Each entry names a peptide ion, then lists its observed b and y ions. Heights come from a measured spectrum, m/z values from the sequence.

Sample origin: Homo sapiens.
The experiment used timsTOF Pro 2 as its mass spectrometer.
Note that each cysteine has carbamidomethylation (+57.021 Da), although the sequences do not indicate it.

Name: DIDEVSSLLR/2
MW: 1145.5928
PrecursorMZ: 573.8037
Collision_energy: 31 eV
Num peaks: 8
344.1452 54 b3+
473.1878 43 b4+
488.3191 59 y4+
575.3511 70 y5+
659.2883 43 b6+
674.4196 62 y6+
803.4622 34 y7+
918.4891 100 y8+

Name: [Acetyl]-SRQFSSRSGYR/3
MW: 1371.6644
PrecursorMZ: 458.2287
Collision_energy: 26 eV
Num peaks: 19
286.1510 41 b2+
319.6721 46 y5++
363.1881 31 y6++
395.2037 16 y3+
406.7041 61 y7++
414.2096 42 b3+
446.2252 37 b7++
480.2383 31 y8++
482.2358 96 y4+
489.7412 43 b8++
518.2520 81 b9++
544.2676 100 y9++
561.2780 37 b4+
599.7836 30 b10++
622.3182 36 y10++
638.3369 29 y5+
648.3100 34 b5+
735.3420 5 b6+
1035.4966 25 b9+

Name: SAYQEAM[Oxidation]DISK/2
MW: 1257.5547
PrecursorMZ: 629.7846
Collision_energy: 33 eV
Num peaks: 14
234.1448 56 y2+
322.1397 64 b3+
462.2558 63 y4+
579.2409 42 b5+
609.2913 67 y5+
650.2780 60 b6+
680.3284 47 y6+
797.3134 22 b7+
809.3710 100 y7+
912.3404 7 b8+
937.4295 40 y8+
1100.4928 32 y9+
1112.4564 20 b10+
1171.5299 35 y10+

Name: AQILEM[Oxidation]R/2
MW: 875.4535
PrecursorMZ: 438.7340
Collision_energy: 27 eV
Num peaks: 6
313.1870 71 b3+
322.1544 36 y2+
451.1969 37 y3+
564.2810 100 y4+
677.3651 81 y5+
702.3491 39 b6+

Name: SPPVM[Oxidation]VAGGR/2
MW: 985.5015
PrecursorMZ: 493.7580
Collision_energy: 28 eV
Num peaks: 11
289.1619 49 y3+
360.1990 100 y4+
381.2133 39 b4+
459.2674 71 y5+
528.2487 9 b5+
606.3028 20 y6+
698.3542 62 b7+
705.3712 37 y7+
755.3756 29 b8+
802.4240 40 y8+
812.3971 69 b9+

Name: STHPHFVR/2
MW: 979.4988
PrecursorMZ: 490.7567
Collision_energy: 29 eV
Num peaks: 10
274.1874 19 y2+
326.1459 17 b3+
421.2558 19 y3+
423.1987 24 b4+
558.3147 22 y4+
655.3674 100 y5+
707.3260 20 b6+
792.4264 23 y6+
806.3944 6 b7+
893.4741 6 y7+

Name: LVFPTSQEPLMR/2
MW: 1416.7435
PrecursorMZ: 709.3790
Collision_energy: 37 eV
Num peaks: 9
516.2963 66 y4+
645.3389 38 y5+
773.3975 100 y6+
773.4192 11 b7+
860.4294 25 y7+
902.4618 36 b8+
961.4772 29 y8+
1058.5299 70 y9+
1205.5983 56 y10+

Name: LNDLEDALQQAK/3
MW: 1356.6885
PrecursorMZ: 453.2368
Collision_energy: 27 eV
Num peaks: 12
343.1612 67 b3+
346.2085 66 y3+
456.2453 74 b4+
474.2671 100 y4+
508.2746 34 y9++
585.2878 29 b5+
587.3511 55 y5+
658.3882 71 y6+
700.3148 23 b6+
771.3519 42 b7+
773.4152 74 y7+
902.4578 65 y8+

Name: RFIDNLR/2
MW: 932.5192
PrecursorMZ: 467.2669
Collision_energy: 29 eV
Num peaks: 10
288.2030 35 y2+
304.1768 19 b2+
402.2459 76 y3+
417.2609 30 b3+
517.2729 28 y4+
532.2878 56 b4+
630.3569 53 y5+
646.3307 52 b5+
759.4148 22 b6+
777.4254 100 y6+

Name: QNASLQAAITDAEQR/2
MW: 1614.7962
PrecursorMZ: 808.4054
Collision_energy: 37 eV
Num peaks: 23
243.1088 24 b2+
303.1775 19 y2+
314.1459 21 b3+
401.1779 26 b4+
432.2201 20 y3+
503.2572 15 y4+
514.2620 20 b5+
618.2842 17 y5+
642.3206 15 b6+
713.3577 6 b7+
719.3318 100 y6+
784.3948 25 b8+
832.4159 19 y7+
897.4789 11 b9+
903.4531 8 y8+
974.4902 13 y9+
998.5266 15 b10+
1102.5487 12 y10+
1113.5535 10 b11+
1215.6328 7 y11+
1302.6648 9 y12+
1313.6332 12 b13+
1373.7019 10 y13+

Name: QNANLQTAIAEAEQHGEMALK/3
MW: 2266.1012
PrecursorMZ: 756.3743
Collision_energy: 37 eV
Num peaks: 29
243.1088 30 b2+
314.1459 46 b3+
393.2024 50 y7++
428.1888 40 b4+
457.2317 20 y8++
462.2745 39 y4+
541.2729 37 b5+
557.2715 21 y10++
621.7928 55 y11++
648.3385 62 y6+
657.3113 100 y12++
713.8534 28 y13++
749.3719 74 y14++
770.3792 61 b7+
785.3975 31 y7+
799.8958 47 y15++
841.4163 31 b8+
863.9250 38 y16++
913.4560 49 y8+
920.4671 35 y17++
977.4886 23 y18++
1013.0071 53 y19++
1042.4987 42 y9+
1070.0286 14 y20++
1113.5358 33 y10+
1242.5784 6 y11+
1313.6155 28 y12+
1426.6995 8 y13+
1598.7843 31 y15+

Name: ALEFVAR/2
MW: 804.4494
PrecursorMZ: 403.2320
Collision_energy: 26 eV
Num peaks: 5
246.1561 19 y2+
345.2245 34 y3+
492.2929 99 y4+
621.3355 100 y5+
734.4196 25 y6+